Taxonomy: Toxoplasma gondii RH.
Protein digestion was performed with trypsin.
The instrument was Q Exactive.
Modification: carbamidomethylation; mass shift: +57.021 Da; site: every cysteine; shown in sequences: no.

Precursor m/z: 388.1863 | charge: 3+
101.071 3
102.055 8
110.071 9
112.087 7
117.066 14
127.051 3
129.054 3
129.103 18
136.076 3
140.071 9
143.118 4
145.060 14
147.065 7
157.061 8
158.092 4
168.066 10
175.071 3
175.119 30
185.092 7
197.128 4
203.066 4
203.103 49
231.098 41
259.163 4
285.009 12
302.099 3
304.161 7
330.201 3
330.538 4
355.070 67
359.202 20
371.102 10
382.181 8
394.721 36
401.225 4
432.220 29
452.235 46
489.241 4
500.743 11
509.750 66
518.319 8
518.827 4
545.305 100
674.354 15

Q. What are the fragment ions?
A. immonium E (102.055), immonium R-NH3 (112.087), a2 (117.066), b2-H2O (127.051), b2 (145.060), y1-NH3 (158.092), y1 (175.119), y4++ (259.163), DDA internal (302.099), y6++ (359.202), p-H2O+++ (382.181), y7++ (394.721), y3-NH3 (401.225), y8++ (452.235), y9-H2O++ (500.743), y9++ (509.750)

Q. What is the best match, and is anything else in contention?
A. GSDDAAEVSRR (0.99)

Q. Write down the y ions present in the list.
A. y1, y4, y6, y7, y8 and y9.

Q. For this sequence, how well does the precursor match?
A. m/z (calc) = 388.1864; error = -0.3 ppm.